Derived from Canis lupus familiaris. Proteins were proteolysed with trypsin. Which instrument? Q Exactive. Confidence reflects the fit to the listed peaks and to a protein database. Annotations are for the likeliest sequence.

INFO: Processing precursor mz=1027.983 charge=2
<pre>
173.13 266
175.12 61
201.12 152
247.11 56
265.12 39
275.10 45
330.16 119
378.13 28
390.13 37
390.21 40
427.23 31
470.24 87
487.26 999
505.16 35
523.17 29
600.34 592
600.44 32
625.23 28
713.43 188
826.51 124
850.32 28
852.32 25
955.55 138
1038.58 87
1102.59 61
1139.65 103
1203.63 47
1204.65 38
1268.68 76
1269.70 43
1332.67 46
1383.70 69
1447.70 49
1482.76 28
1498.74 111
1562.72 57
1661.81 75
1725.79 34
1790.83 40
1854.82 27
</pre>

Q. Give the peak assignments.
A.
173.13 → a2
175.12 → y1
201.12 → b2
330.16 → b3
378.13 → internal-ETM(+15.99)
390.21 → y4
470.24 → y5-NH3
487.26 → y5
523.17 → internal-EYDD
600.34 → y6
713.43 → y7
826.51 → y8
852.32 → b7
955.55 → y9
1038.58 → y10-CH4SO
1102.59 → y10
1203.63 → y11
1268.68 → y12-CH4SO
1332.67 → y12
1383.70 → y13-CH4SO
1447.70 → y13
1498.74 → y14-CH4SO
1562.72 → y14
1725.79 → y15
1790.83 → y16-CH4SO
1854.82 → y16

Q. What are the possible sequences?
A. TVEYDDETM(+15.99)ELILPSGAR
ID confidence: confident, 99%